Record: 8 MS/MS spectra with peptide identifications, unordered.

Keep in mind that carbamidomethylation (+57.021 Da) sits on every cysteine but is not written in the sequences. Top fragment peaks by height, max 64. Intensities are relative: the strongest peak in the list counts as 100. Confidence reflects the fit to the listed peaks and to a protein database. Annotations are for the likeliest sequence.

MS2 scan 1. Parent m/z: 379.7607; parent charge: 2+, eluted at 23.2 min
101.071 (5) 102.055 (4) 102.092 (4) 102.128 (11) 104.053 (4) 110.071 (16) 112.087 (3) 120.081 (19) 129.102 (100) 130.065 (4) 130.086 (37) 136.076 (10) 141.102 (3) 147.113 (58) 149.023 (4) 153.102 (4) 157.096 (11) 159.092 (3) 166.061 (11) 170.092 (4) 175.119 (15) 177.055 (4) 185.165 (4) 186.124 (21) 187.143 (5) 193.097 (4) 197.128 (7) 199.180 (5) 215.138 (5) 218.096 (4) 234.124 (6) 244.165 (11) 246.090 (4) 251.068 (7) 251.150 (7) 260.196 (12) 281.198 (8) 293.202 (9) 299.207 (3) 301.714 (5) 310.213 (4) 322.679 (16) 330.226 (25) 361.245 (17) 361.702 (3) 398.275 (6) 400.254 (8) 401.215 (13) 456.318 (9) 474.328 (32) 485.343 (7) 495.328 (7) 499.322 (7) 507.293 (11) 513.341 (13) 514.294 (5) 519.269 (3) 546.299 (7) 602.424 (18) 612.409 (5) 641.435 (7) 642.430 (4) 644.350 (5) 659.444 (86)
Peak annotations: 147.113 y1 +K | 260.196 y2 +L | 361.245 y3 +T | 474.328 y4 +L | 602.424 y5 +K | 301.714 y5 2+ | 659.444 y6 +G | 330.226 y6 2+ | 157.096 b2 +VG | 398.275 b4 +KL | 499.322 b5 +T | 612.409 b6 +L | 130.086 y1-NH3 | 456.318 y4-H2O | 293.202 y5-NH3 2+ | 641.435 y6-H2O | 129.102 a2 | 186.124 int(GK) | 187.143 int(LT-CO) | 197.128 int(LT-H2O) | 215.138 int(LT) | 299.207 int(GKL) | 400.254 int(GKLT)
Peptide call: VGKLTLK (0.99)
Modifications: none
Calculated monoisotopic mass: 757.5062 Da
Backbone bonds with an ion: 6 of 6
Protein match: RuvB-like 2 (RUVBL2, Q9Y230)
Precursor neutral mass: 757.507 Da

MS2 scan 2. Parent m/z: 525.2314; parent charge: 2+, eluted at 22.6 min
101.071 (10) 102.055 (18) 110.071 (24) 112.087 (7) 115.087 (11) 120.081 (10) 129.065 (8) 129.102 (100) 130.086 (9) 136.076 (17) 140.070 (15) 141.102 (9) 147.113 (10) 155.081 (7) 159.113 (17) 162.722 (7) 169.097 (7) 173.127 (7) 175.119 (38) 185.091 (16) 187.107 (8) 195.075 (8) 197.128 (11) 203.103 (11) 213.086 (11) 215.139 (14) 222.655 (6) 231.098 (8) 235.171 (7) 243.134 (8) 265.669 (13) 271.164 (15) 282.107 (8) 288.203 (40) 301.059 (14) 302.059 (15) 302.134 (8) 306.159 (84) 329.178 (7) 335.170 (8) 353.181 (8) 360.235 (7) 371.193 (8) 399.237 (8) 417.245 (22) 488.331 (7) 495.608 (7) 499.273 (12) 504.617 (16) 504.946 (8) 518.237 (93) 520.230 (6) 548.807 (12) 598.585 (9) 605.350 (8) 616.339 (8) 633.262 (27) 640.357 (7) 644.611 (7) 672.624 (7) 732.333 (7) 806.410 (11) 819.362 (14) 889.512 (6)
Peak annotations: 175.119 y1 +R | 306.159 y2 +M | 518.237 y4 +PD | 633.262 y5 +D | 732.333 y6 +V | 819.362 y7 +S | 231.098 b2 +ET | 213.086 b2-H2O | 102.055 a1 | 203.103 a2 | 302.134 int(SVD) | 112.087 imm. R-NH3
Peptide call: ETSVDPDMR (0.99)
Modifications: none
Calculated monoisotopic mass: 1048.4495 Da
Backbone bonds with an ion: 6 of 8
Protein match: Sepiapterin reductase (SPR, P35270)
Precursor neutral mass: 1048.448 Da

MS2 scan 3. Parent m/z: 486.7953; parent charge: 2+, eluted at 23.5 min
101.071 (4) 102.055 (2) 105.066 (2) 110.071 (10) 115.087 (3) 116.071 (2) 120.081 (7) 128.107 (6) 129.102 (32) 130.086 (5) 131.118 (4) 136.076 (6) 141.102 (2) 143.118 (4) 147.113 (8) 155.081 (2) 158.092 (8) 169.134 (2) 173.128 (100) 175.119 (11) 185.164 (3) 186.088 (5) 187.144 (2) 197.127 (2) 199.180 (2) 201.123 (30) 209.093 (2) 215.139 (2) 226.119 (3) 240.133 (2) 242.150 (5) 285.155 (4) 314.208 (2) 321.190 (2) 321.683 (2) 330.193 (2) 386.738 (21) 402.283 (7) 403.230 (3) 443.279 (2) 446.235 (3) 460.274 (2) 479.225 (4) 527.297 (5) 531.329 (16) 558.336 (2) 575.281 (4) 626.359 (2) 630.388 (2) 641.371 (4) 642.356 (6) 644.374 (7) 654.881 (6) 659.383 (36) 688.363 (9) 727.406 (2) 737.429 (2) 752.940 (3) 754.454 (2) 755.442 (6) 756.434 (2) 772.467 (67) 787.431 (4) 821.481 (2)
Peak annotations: 147.113 y1 +K | 402.283 y3 +RV | 531.329 y4 +E | 659.383 y5 +Q | 330.193 y5 2+ | 772.467 y6 +L | 386.738 y6 2+ | 443.279 y7 2+ +I | 201.123 b2 +SI | 314.208 b3 +L | 727.406 b6 +QER | 129.102 y1-H2O | 130.086 y1-NH3 | 641.371 y5-H2O | 642.356 y5-NH3 | 321.190 y5-H2O 2+ | 321.683 y5-NH3 2+ | 754.454 y6-H2O | 755.442 y6-NH3 | 173.128 a2 | 242.150 int(LQ) | 101.071 imm. Q | 102.055 imm. E
Peptide call: SILQERVK (0.99)
Modifications: none
Calculated monoisotopic mass: 971.5764 Da
Backbone bonds with an ion: 7 of 7
Protein match: X-ray repair cross-complementing protein 5 (XRCC5, P13010)
Precursor neutral mass: 971.576 Da

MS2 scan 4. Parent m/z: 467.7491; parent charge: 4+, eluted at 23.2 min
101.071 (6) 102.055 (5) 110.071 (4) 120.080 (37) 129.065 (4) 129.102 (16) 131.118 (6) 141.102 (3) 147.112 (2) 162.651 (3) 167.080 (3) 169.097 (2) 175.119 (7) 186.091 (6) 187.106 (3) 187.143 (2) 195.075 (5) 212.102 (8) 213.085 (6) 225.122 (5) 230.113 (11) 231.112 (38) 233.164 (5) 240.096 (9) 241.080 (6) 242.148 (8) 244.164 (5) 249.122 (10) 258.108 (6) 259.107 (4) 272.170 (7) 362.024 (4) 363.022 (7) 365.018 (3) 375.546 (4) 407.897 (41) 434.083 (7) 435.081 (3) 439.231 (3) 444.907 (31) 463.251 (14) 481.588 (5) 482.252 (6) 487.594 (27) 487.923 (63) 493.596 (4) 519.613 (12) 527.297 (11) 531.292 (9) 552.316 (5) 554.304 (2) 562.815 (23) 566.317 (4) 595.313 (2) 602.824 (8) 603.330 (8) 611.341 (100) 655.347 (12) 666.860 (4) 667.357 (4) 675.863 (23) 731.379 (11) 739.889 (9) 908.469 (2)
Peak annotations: 175.119 y1 +R | 655.347 y6 | 463.251 y8 2+ +NR | 527.297 y9 2+ +K | 562.815 y10 2+ +A | 375.546 y10 3+ | 611.341 y11 2+ +P | 407.897 y11 3+ | 675.863 y12 2+ +E | 739.889 y13 2+ +Q | 493.596 y13 3+ | 531.292 y14 3+ +I | 908.469 y8-NH3 | 554.304 y10-NH3 2+ | 602.824 y11-NH3 2+ | 666.860 y12-H2O 2+ | 731.379 y13-NH3 2+ | 259.107 b2-H2O | 102.055 a1 | 249.122 a2 | 141.102 int(PA-CO) | 169.097 int(PA) | 212.102 int(QT-H2O) | 230.113 int(QT) | 240.096 int(QE-H2O) | 242.148 int(IQ) | 258.108 int(QE) | 101.071 imm. Q | 120.080 imm. F | 603.330 y11-NH3 2+ iso1 | 667.357 y12-H2O 2+ iso1
Peptide call: EFIQEPAKNRPGPQTR (0.99)
Modifications: none
Calculated monoisotopic mass: 1866.9700 Da
Backbone bonds with an ion: 9 of 15
Protein match: Protein arginine N-methyltransferase 5 (PRMT5, O14744)
Precursor neutral mass: 1866.967 Da

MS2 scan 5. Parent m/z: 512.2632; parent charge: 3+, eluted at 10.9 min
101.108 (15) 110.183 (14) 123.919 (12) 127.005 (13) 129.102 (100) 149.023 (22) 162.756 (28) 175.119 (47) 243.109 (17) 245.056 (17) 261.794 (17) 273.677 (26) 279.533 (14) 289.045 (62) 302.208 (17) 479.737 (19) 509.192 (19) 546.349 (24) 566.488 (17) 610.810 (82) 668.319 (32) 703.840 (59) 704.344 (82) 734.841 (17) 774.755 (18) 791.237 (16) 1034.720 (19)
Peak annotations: 175.119 y1 +R | 546.349 y4 +SKR | 273.677 y4 2+ | 610.810 y10 2+ | 668.319 y11 2+ +D | 703.840 y12 2+ +A | 101.108 a1 | 704.344 y12 2+ iso1
Peptide call: KADGYNQPDSKRR (0.90)
Modifications: none
Calculated monoisotopic mass: 1533.7648 Da
Backbone bonds with an ion: 5 of 12
Precursor neutral mass: 1533.768 Da

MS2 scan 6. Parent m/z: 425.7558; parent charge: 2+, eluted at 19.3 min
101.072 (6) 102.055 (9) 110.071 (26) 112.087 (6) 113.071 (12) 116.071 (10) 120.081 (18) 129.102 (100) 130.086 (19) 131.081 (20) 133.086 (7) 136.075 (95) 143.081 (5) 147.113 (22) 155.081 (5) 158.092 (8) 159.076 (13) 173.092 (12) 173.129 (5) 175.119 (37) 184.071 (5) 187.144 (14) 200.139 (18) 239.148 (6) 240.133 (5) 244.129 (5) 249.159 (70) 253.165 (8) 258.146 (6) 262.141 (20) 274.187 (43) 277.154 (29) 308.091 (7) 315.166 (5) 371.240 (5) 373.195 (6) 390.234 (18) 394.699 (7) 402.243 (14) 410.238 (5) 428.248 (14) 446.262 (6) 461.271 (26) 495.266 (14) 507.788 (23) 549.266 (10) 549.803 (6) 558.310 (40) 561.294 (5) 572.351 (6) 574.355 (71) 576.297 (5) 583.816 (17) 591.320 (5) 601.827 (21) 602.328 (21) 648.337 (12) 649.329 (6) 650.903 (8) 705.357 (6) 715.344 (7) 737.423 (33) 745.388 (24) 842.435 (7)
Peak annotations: 147.113 y1 +K | 262.141 y2 +D | 574.355 y5 +LAK | 737.423 y6 +Y | 277.154 b2 +IY | 390.234 b3 +L | 461.271 b4 +A | 129.102 y1-H2O | 130.086 y1-NH3 | 244.129 y2-H2O | 572.351 b5-NH3 | 249.159 a2 | 315.166 int(AKD) | 428.248 int(LAKD) | 136.075 imm. Y
Peptide call: IYLAKDK (0.99)
Modifications: none
Calculated monoisotopic mass: 849.4960 Da
Backbone bonds with an ion: 6 of 6
Protein match: Eukaryotic translation initiation factor 3 subunit G (EIF3G, O75821)
Precursor neutral mass: 849.497 Da

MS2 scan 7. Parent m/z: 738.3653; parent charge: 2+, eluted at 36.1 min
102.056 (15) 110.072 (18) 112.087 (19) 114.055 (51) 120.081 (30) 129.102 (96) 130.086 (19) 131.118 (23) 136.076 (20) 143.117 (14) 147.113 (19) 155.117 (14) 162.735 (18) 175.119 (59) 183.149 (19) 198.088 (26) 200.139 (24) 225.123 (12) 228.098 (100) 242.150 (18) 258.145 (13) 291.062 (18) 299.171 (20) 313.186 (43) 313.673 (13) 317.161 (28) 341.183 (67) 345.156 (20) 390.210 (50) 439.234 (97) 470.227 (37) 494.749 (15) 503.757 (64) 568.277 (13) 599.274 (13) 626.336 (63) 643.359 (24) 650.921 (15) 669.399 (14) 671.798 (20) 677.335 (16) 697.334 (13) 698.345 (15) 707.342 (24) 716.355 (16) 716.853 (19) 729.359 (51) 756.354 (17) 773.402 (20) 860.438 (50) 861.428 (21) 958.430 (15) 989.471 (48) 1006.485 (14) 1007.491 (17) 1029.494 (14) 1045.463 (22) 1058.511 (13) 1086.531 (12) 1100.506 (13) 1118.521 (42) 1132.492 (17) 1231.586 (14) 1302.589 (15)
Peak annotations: 175.119 y1 +R | 390.210 y4 +GGT | 643.359 y6 +PR | 439.234 y8 2+ +SF | 503.757 y9 2+ +E | 568.277 y10 2+ +E | 114.055 b1 +(ac)-A | 228.098 b2 +N | 341.183 b3 +L | 470.227 b4 +E | 599.274 b5 +E | 1086.531 b9 | 626.336 y6-NH3 | 313.673 y6-NH3 2+ | 773.402 y7-NH3 | 860.438 y8-NH3 | 989.471 y9-NH3 | 494.749 y9-H2O 2+ | 1118.521 y10-NH3 | 1231.586 y11-NH3 | 313.186 a3 | 729.359 prec-H2O 2+ | 102.056 imm. E | 112.087 imm. R-NH3 | 120.081 imm. F
Peptide call: (ac)-ANLEESFPRGGTR (0.99)
Modifications: acetylation on the N-terminus
Calculated monoisotopic mass: 1474.7165 Da
Backbone bonds with an ion: 8 of 12
Protein match: Protein RRP5 homolog (PDCD11, Q14690)
Precursor neutral mass: 1474.716 Da

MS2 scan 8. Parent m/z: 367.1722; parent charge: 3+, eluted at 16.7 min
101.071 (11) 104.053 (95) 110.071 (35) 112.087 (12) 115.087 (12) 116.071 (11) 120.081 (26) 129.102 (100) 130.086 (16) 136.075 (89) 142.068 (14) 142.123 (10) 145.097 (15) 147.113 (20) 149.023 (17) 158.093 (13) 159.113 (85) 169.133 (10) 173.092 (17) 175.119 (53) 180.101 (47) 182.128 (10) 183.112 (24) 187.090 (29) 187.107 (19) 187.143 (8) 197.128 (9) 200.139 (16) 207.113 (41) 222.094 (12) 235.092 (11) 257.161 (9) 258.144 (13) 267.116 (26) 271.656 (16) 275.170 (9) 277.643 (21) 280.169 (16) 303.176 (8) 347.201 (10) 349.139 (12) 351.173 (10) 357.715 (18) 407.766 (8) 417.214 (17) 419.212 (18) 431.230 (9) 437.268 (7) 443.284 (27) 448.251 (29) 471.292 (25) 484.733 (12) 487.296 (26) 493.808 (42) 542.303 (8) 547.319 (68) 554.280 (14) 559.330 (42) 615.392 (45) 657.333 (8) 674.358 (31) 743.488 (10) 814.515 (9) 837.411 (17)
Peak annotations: 147.113 y1 +K | 275.170 y2 +Q | 559.330 y4 +QR | 280.169 y4 2+ | 674.358 y5 +D | 837.411 y6 +Y | 419.212 y6 2+ | 484.733 y7 2+ +M | 129.102 y1-H2O | 130.086 y1-NH3 | 257.161 y2-H2O | 258.144 y2-NH3 | 542.303 y4-NH3 | 271.656 y4-NH3 2+ | 657.333 y5-NH3 | 235.092 a2 | 101.071 imm. Q | 104.053 imm. M | 112.087 imm. R-NH3 | 136.075 imm. Y
Peptide call: MMYDQRQK (0.99)
Modifications: none
Calculated monoisotopic mass: 1098.4950 Da
Backbone bonds with an ion: 6 of 7
Protein match: Nuclear migration protein nudC (NUDC, Q9Y266)
Precursor neutral mass: 1098.495 Da

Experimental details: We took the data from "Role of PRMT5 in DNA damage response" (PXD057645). Organism of origin: Homo sapiens. Protease: trypsin. Peptides were fragmented with HCD and the spectra were recorded on Orbitrap Exploris 240.